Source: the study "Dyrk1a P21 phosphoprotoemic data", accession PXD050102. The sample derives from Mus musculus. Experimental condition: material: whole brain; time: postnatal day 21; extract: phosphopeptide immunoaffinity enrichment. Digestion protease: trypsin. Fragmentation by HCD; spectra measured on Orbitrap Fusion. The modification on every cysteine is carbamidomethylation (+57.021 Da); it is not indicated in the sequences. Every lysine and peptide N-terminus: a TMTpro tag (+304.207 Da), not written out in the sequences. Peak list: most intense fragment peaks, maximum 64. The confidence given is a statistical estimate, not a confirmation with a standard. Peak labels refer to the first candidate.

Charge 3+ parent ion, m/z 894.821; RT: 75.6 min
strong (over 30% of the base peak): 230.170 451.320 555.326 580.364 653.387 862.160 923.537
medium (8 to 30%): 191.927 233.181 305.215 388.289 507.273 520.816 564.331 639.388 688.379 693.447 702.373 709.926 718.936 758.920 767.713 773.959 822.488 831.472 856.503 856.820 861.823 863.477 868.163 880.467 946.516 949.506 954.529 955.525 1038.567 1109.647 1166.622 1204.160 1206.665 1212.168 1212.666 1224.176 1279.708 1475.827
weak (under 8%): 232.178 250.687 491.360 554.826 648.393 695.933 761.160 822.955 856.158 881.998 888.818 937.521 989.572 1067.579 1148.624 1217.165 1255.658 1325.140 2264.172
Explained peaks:
| m/z | ion |
|---|---|
| 305.215 | cleaved tag |
| 451.320 | y1+ |
| 507.273 | b2+ |
| 520.816 | b4++ |
| 555.326 | b5-H3PO4++ |
| 580.364 | y2+ |
| 653.387 | b7-H3PO4++ |
| 693.447 | y3+ |
| 702.373 | b7++ |
| 709.926 | b8-H3PO4++ |
| 758.920 | b8++ |
| 773.959 | b9-H3PO4++ |
| 822.488 | y4+ |
| 822.955 | b9++ |
| 831.472 | b10-H3PO4++ |
| 862.160 | precursor-H3PO4+++ |
| 880.467 | b10++ |
| 881.998 | b11-H3PO4++ |
| 888.818 | precursor-H2O+++ |
| 923.537 | y5+ |
| 946.516 | b12-H3PO4++ |
| 1038.567 | y6+ |
| 1067.579 | b14-H3PO4++ |
| 1109.647 | b5-H3PO4+ |
| 1148.624 | y7-H2O+ |
| 1166.622 | y7+ |
| 1279.708 | y8+ |
| 1475.827 | y10+ |
Rank 1: SDTKS[Phospho]PVLQDTEIEK
ID confidence: 0.99
Modifications: phosphorylation on S5
Molecular formula: C95[13C]21H196N21[15N]6O41P
Monoisotopic mass: 2681.4346 Da
Intensity explained: 63%
Backbone bonds with an ion: 11 of 14
Measured neutral mass: 2681.441 Da
Residues the ladder does not order: S1-D2, T3-K4, P6-V7